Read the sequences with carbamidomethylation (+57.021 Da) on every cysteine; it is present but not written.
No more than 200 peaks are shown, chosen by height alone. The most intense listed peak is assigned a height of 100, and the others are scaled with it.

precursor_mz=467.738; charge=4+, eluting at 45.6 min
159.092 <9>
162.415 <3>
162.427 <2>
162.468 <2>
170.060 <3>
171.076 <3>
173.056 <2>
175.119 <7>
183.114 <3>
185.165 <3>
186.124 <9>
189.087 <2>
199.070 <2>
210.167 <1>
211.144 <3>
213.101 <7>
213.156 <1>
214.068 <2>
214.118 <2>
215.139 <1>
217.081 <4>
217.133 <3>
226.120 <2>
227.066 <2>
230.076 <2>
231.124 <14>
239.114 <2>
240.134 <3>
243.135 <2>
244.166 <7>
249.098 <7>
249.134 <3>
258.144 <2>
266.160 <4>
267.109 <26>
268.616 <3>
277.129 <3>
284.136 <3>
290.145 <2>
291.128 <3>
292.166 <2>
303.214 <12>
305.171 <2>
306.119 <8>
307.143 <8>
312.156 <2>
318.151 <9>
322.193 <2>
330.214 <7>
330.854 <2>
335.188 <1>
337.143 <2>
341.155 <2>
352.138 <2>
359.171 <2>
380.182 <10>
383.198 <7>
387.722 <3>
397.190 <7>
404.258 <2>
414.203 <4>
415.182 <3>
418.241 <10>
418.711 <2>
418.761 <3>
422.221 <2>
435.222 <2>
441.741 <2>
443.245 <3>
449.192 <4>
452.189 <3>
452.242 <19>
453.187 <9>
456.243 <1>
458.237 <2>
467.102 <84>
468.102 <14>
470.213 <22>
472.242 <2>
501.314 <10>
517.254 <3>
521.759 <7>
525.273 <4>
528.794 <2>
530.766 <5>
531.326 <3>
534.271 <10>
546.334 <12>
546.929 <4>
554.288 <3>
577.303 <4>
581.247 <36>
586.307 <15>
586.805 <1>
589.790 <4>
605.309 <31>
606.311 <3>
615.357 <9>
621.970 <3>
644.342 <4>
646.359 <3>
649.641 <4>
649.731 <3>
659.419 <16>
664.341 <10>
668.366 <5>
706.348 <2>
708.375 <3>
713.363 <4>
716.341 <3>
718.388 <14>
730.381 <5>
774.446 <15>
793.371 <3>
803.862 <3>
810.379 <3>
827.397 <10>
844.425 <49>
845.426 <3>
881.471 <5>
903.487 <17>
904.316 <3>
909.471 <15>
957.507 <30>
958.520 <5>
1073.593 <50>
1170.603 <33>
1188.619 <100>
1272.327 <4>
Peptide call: HEWQVN(deam)GLEDIKDRK (0.99)
Modifications: deamidation on N6
Backbone bonds with an ion: 11 of 14
Neutral mass: 1866.923 Da
Order not fixed by the main ion series: H1-E2, G7-L8, R14-K15
Fragment matches: [(159.092, "imm. W"), (173.056, "int. N(deam)G"), (215.139, "int. LE-CO"), (239.114, "a2"), (243.135, "int. LE"), (249.098, "b2-H2O"), (267.109, "b2"), (291.128, "b4²⁺"), (303.214, "y2"), (330.214, "y5²⁺"), (387.722, "y6²⁺"), (415.182, "int. N(deam)GLE"), (418.241, "y3"), (443.245, "y7-H2O²⁺"), (452.242, "y7²⁺"), (453.187, "b3"), (472.242, "int. DIKD"), (546.334, "y4"), (581.247, "b4"), (586.307, "y10-NH3²⁺"), (586.805, "y10-NH3²⁺ M+1"), (644.342, "y11²⁺"), (659.419, "y5"), (708.375, "y12²⁺"), (774.446, "y6"), (903.487, "y7"), (1073.593, "y9"), (1170.603, "y10-H2O"), (1188.619, "y10")]

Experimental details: The sample material stems from Carassius carassius. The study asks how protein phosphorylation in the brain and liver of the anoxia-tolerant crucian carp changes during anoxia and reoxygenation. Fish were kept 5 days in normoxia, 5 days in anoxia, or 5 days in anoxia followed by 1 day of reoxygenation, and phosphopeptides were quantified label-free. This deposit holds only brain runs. Experimental condition: material: brain; extract: phosphopeptides (TiO2 enrichment). Proteins were digested with trypsin. The spectra were recorded on Q Exactive.